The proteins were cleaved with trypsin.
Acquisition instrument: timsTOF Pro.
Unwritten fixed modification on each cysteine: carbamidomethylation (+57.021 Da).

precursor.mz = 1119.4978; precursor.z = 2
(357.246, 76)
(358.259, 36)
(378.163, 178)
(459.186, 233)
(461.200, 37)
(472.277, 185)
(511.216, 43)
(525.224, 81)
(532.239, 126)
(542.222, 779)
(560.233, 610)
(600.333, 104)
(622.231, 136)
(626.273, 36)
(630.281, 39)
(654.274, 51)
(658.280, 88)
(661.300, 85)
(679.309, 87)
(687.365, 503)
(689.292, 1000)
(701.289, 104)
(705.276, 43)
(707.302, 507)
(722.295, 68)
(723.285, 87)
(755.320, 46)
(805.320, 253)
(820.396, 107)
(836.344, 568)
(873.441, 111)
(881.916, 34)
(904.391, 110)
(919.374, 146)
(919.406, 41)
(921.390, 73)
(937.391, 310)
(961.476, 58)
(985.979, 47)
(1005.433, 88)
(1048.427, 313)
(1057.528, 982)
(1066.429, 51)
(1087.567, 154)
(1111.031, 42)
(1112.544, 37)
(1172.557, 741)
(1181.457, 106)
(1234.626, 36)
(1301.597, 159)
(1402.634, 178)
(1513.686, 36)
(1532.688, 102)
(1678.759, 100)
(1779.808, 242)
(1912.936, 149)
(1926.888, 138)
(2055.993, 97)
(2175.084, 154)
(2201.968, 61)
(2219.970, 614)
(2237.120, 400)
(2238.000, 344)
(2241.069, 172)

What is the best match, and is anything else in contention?
[Gln->pyro-Glu]-QAEFTFETEDPSWSQDPLK
Confidence: 0.99

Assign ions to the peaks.
357.246	y3
472.277	y4
600.333	y5
687.365	y6
873.441	y7
1057.528	y9
1172.557	y10
1301.597	y11
1402.634	y12
1678.759	y14
1779.808	y15
1926.888	y16
459.186	b4
560.233	b5
707.302	b6
836.344	b7
937.391	b8
1066.429	b9
1181.457	b10
1513.686	y13-H2O
542.222	b5-H2O
689.292	b6-H2O
919.374	b8-H2O
1048.427	b9-H2O
532.239	a5
679.309	a6
378.163	int. EFT
701.289	int. PSWSQD

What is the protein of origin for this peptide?
Complement C5-like (LOC113080102, A0A6P6NJ04, Carassius auratus), residues 435 to 453 (other genes whose proteins hold it: 16).

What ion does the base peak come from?
That's b6-H2O at m/z 689.292, in other words the first 6 residues (QAEFTF), charge 1+ after loss of water.

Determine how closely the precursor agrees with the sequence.
Error +0.4 ppm vs. calculated m/z 1119.4973.